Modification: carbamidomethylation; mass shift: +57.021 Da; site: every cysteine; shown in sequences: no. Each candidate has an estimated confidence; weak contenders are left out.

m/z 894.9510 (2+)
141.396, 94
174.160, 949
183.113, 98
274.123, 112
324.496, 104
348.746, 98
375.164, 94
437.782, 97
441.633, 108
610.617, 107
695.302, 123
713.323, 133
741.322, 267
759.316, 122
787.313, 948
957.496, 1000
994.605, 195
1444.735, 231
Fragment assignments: 957.496 is y(8); 1444.735 is y(12); 274.123 is b(2); 375.164 is int. PNY
ID: ICAPNYIPTQDDILR [0.60]
Observed mass: 1787.887 Da

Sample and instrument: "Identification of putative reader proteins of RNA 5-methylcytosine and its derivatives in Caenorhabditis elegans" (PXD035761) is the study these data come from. Material from Caenorhabditis elegans was analysed. Sample conditions: material: whole worm lysate, RNA bait pulldown; time: gravid adult; medium: NGM plates with E. coli HB101. The protein sample was treated with trypsin for digestion. Acquired on Q Exactive. Peaks come from MaxQuant's processed lists, in which most multiply charged fragments are given as 1+.